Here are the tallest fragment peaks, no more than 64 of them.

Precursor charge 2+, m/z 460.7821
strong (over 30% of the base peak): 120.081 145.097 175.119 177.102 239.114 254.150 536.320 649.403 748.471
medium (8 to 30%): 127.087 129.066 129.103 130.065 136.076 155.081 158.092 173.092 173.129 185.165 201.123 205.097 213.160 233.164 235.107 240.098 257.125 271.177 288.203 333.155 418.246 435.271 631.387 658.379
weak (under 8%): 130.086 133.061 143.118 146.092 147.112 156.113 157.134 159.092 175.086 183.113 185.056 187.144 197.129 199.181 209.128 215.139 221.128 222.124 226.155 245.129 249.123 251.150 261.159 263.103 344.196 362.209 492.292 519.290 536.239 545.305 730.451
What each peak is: 120.08 -> Imm-F | 145.10 -> a2 | 155.08 -> b2-H2O | 158.09 -> y1-NH3 | 173.09 -> b2 | 173.13 -> internal TV-CO | 175.12 -> y1 | 183.11 -> internal TV-H2O | 185.17 -> internal VL-CO | 187.14 -> internal LT-CO | 197.13 -> internal LT-H2O | 201.12 -> internal TV | 213.16 -> internal VL | 215.14 -> internal LT | 221.13 -> internal TF-CO | 233.16 -> internal FL-CO | 249.12 -> internal TF | 254.15 -> b3-H2O | 261.16 -> internal FL | 271.18 -> y2-NH3 | 288.20 -> y2 | 344.20 -> internal LTF-H2O | 362.21 -> internal LTF | 418.25 -> y3-NH3 | 435.27 -> y3 | 519.29 -> y4-NH3 | 536.32 -> y4 | 631.39 -> y5-H2O | 649.40 -> y5 | 748.47 -> y6
Putative peptide: ATVLTFLR
Confidence: 99%
Molecular formula: C43H73N11O11
Error: +0.6 ppm
Bonds covered: 6 of 7
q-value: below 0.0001
Measured neutral mass: 919.550 Da
Termini: one end was not made by the enzyme
Stretches of unproven order: A1-T2

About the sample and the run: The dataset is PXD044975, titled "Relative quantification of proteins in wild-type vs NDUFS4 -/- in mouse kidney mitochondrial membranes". Origin (species): Mus musculus. The protein sample was treated with trypsin for digestion. Run on Q Exactive HF, fragmented with HCD.